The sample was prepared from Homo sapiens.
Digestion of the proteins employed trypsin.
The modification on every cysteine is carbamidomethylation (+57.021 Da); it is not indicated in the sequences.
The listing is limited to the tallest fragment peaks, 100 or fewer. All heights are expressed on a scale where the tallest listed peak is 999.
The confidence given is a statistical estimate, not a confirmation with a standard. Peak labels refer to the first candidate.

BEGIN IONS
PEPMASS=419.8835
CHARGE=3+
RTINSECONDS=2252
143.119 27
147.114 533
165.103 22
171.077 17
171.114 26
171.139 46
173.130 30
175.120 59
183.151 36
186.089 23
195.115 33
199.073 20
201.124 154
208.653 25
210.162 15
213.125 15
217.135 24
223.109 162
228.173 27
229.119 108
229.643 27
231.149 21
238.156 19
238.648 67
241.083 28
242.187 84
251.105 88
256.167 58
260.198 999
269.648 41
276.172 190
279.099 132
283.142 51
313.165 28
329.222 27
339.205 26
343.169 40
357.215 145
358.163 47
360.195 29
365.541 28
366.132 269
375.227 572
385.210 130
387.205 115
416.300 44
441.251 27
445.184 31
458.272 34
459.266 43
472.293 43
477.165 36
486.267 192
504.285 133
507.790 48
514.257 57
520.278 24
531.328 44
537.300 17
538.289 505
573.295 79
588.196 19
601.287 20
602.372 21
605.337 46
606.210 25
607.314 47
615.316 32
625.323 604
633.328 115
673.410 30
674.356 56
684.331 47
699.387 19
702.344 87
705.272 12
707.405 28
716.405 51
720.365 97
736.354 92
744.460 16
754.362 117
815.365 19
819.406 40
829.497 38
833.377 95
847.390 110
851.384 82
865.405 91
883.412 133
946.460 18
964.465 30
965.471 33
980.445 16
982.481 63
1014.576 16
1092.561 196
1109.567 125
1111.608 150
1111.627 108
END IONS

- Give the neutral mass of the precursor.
  The expression (m/z − 1.00728) × 3 evaluates to 1256.629 Da.

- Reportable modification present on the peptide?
  No, nothing to report.

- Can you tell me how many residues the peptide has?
  A total of 10 residues.

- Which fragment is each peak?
  147.114 (y1); 201.124 (int. VE-CO); 223.109 (int. SY-CO); 228.173 (int. KV); 229.119 (int. VE); 242.187 (y2-H2O); 251.105 (int. SY); 260.198 (y2); 269.648 (y4^2+); 276.172 (b2); 279.099 (int. YD); 313.165 (y5^2+); 357.215 (y3-H2O); 358.163 (int. VEE); 366.132 (int. SYD); 375.227 (y3); 504.285 (b4); 520.278 (y4-H2O); 538.289 (y4); 605.337 (a5); 607.314 (y5-H2O); 615.316 (b5-H2O); 625.323 (y5); 633.328 (b5); 702.344 (b6-H2O); 720.365 (b6); 736.354 (y6-H2O); 754.362 (y6); 964.465 (y8-H2O); 965.471 (y8-H2O M+1); 980.445 (b8-H2O); 982.481 (y8); 1092.561 (y9-H2O)

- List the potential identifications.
  FKVEESYDLK
Certainty: almost certain

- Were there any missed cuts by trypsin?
  Uncut after K2; total 1.

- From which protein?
  Serpin B3 (SERPINB3, P29508), residues 287 to 296.

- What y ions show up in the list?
  y1, y2, y3, y4, y5, y6 and y8.

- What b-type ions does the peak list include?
  b2, b4, b5 and b6.